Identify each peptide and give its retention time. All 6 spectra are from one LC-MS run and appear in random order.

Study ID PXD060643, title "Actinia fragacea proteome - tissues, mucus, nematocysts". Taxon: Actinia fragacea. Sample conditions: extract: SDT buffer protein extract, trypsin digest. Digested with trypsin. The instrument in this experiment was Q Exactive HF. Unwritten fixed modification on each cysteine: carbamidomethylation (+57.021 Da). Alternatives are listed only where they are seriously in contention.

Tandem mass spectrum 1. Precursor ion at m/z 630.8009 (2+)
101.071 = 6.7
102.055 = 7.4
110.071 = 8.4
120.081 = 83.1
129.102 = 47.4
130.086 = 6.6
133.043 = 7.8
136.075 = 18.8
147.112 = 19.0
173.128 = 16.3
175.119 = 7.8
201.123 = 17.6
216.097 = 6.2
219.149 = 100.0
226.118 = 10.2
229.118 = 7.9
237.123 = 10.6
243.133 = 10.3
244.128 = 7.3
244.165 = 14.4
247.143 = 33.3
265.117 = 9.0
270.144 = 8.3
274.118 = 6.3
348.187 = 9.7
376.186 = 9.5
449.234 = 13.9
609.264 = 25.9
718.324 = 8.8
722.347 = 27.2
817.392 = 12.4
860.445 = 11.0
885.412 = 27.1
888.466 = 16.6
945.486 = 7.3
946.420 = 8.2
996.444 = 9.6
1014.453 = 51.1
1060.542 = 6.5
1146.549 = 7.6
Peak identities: immonium E = 102.055; immonium F = 120.081; y1-H2O+ = 129.102; y1-NH3+ = 130.086; immonium C(cam) = 133.043; immonium Y = 136.075; y1+ = 147.112; VE-CO internal = 201.123; TN internal = 216.097; a2+ = 219.149; VE internal = 229.118; b2+ = 247.143; y3+ = 348.187; b3+ = 376.186; y4+ = 449.234; y5+ = 609.264; y6+ = 722.347; y7+ = 885.412; y8-H2O+ = 996.444; y8+ = 1014.453
Best match: FVEYLCTNSK
Estimated probability: 99%
tR = 35.2 min

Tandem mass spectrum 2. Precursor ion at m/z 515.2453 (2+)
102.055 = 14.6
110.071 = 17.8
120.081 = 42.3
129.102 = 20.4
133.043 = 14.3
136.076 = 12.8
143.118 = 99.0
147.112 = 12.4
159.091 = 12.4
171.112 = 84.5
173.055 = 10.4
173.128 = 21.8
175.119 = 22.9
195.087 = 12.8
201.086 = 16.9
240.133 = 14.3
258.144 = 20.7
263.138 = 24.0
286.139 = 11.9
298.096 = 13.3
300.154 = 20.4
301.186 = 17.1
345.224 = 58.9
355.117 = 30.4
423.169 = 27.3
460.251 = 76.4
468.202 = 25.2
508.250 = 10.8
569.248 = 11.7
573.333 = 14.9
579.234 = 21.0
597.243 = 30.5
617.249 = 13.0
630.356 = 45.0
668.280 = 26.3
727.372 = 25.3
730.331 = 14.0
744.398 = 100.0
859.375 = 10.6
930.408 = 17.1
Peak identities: immonium E = 102.055; immonium H = 110.071; immonium F = 120.081; immonium C(cam) = 133.043; a2+ = 143.118; b2+ = 171.112; y2+ = 263.138; b3+ = 300.154; GHC internal = 355.117; y3+ = 423.169; LGHC internal = 468.202; y5+ = 617.249; y6+ = 730.331; y7+ = 859.375; y8+ = 930.408
Best match: VAELGHCPF
Estimated probability: 99%
tR = 38.0 min

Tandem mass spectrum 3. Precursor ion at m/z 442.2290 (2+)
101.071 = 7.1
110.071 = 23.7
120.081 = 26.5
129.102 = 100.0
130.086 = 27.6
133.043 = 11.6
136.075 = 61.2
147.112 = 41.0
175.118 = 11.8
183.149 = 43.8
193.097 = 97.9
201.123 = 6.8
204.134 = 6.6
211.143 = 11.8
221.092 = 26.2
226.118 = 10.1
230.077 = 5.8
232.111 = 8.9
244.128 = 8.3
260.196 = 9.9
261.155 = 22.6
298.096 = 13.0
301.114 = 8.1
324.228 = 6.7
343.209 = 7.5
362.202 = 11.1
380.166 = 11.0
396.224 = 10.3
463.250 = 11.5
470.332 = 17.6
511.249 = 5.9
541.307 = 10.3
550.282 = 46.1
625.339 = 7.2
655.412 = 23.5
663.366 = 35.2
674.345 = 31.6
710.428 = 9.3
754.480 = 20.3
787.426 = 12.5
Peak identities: y1-H2O+ = 129.102; y1-NH3+ = 130.086; immonium Y = 136.075; y1+ = 147.112; a2+ = 193.097; LS internal = 201.123; b2+ = 221.092; y2-NH3+ = 244.128; y2+ = 261.155; y3+ = 362.202; y4+ = 463.250; y5+ = 550.282; y6+ = 663.366
Best match: GYLSTTNK
Estimated probability: 99%
tR = 14.3 min

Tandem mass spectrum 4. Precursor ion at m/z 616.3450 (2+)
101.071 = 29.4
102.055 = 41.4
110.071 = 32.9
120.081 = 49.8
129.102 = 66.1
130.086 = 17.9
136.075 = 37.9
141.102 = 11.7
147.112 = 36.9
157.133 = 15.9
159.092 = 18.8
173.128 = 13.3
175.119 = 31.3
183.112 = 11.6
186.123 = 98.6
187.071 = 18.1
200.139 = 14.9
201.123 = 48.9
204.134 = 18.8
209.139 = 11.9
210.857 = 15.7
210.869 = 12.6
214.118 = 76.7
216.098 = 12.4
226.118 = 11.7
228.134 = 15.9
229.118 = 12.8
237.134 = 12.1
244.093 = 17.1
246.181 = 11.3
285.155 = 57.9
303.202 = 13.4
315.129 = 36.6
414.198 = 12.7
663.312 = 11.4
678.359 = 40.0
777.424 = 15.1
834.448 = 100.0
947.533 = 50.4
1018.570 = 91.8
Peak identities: VT-CO internal = 173.128; y1+ = 175.119; VT-H2O internal = 183.112; a2+ = 186.123; VT internal = 201.123; b2+ = 214.118; b3+ = 285.155; y6+ = 678.359; y7+ = 777.424; y8+ = 834.448; y9+ = 947.533; y10+ = 1018.570
Best match: NVALGVTTGMIR
Estimated probability: 99%
tR = 46.4 min

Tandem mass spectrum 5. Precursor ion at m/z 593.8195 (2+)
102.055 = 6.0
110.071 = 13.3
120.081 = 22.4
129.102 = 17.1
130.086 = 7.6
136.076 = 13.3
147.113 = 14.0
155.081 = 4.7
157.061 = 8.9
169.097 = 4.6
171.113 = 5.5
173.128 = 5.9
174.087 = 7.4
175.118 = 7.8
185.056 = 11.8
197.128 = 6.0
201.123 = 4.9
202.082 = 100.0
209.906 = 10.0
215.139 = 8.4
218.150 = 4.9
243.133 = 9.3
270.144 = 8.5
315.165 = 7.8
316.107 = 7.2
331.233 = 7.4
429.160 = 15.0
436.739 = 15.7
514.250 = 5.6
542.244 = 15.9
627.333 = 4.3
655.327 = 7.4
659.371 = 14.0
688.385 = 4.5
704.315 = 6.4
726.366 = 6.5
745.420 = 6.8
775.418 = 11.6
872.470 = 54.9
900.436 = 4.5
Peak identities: immonium E = 102.055; y1-H2O+ = 129.102; y1-NH3+ = 130.086; y1+ = 147.113; a2+ = 174.087; b2-NH3+ = 185.056; y2-NH3+ = 201.123; b2+ = 202.082; EI-CO internal = 215.139; y2+ = 218.150; EI internal = 243.133; b3+ = 315.165; y3+ = 331.233; PSDE internal = 429.160; y8++ = 436.739; PSDEI internal = 542.244; PSDEIL internal = 655.327; y6+ = 688.385; y7+ = 775.418; y8+ = 872.470
Best match: SNLPSDEILAK
Estimated probability: 99%
tR = 37.2 min

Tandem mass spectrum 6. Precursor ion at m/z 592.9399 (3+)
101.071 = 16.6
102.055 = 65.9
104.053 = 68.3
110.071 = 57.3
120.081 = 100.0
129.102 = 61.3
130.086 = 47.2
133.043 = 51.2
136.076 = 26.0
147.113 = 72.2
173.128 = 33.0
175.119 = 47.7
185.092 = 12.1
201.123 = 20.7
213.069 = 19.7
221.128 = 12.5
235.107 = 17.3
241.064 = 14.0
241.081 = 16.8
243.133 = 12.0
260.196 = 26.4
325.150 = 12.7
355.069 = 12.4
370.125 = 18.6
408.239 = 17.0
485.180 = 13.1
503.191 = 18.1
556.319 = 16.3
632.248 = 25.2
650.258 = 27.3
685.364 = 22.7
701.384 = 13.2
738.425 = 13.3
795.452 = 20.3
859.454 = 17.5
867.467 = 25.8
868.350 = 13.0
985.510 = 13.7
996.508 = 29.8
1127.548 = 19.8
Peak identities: immonium E = 102.055; immonium M = 104.053; immonium H = 110.071; immonium F = 120.081; y1-H2O+ = 129.102; y1-NH3+ = 130.086; a1+ = 133.043; y1+ = 147.113; PS internal = 185.092; y2+ = 260.196; b5-H2O+ = 485.180; b5+ = 503.191; b6-H2O+ = 632.248; b6+ = 650.258; y6+ = 738.425; y7+ = 867.467; y8+ = 996.508; y9+ = 1127.548
Best match: CPSGTFMEQ[Deamidated]NNHLIK
Estimated probability: 85%
Competing matches: CPSGTFMEQN[Deamidated]NHLIK [10%]; CPSGTFMEQNN[Deamidated]HLIK [5%]
tR = 34.7 min